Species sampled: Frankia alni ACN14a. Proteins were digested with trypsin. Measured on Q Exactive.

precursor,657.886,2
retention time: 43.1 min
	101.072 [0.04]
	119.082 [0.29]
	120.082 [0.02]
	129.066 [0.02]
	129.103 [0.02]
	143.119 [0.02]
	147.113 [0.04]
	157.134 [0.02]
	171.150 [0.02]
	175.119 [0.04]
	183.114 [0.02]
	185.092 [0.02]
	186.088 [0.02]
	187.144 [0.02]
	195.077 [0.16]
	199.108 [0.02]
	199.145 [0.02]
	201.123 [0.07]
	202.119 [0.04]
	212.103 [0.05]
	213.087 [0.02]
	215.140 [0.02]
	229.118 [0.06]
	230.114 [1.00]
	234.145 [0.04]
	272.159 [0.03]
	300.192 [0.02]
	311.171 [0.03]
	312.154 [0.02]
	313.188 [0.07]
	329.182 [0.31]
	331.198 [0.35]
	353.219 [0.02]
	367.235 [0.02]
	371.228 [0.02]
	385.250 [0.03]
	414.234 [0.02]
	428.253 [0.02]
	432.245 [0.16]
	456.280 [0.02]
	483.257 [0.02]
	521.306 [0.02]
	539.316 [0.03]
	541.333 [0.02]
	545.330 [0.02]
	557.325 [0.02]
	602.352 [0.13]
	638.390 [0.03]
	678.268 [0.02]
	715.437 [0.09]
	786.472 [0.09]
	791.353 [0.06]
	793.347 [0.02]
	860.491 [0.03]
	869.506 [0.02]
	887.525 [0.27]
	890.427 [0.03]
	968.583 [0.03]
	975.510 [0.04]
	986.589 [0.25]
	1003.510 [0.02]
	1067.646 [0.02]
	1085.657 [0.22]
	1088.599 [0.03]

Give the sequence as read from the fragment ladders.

Precursor m/z 657.886 at 2+ works out to 1313.757 Da neutral mass.

y ions: C-terminus first, starting mass water plus a proton (19.018):
y1 147.113: +128.095 = K
y2 234.145: +87.032 = S
y3 331.198: +97.053 = P
y4 432.245: +101.047 = T
y5 545.330: +113.085 = L/I
y6 602.352: +57.022 = G
y7 715.437: +113.085 = L/I
y8 786.472: +71.035 = A
y9 887.525: +101.053 = T
y10 986.589: +99.064 = V
y11 1085.657: +99.068 = V
From the last y ion to the intact peptide (MH+): 229.11 = a gap that could be Q + T

The b-ion series, read from the N-terminus, with a start of 1.007 (one proton):
b2 230.114: +229.107 = a gap that could be Q + T
b3 329.182: +99.068 = V
b4 428.253: +99.071 = V

What the steps support is {229.107}VVTALGLTPSK; they leave the rest open. L = Leu or Ile.

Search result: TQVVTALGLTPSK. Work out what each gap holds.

229.107 Da is TQ, whose residues add up to 229.106.
Whole peptide: calculated 1313.755 Da, measured 1313.757.

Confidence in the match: 0.99
Annotation: y1+ 147.11 | y2+ 234.15 | y3+ 331.20 | y4+ 432.25 | y5+ 545.33 | y6+ 602.35 | y7+ 715.44 | y8+ 786.47 | y9+ 887.53 | y10+ 986.59 | y11+ 1085.66 | b2+ 230.11 | b3+ 329.18 | b4+ 428.25 | y1-H2O+ 129.10 | y3-H2O+ 313.19 | y4-H2O+ 414.23 | y9-H2O+ 869.51 | y10-H2O+ 968.58 | y11-H2O+ 1067.65 | b2-H2O+ 212.10 | b2-NH3+ 213.09 | b3-H2O+ 311.17 | b3-NH3+ 312.15 | a2+ 202.12 | internal VV-CO 171.15 | internal VT-H2O 183.11 | internal PS 185.09 | internal LT-CO 187.14 | internal TP 199.11 | internal VV 199.15 | internal VT 201.12 | internal LT 215.14 | internal VTA 272.16 | internal VVT 300.19 | internal VVTA 371.23 | imm Q 101.07
Likely also present: LAQLVLDDTDGR, charge 2, m/z 658.35; its peaks: y1+ 175.12 | y6+ 678.27 | y7+ 791.35 | y8+ 890.43 | y9+ 1003.51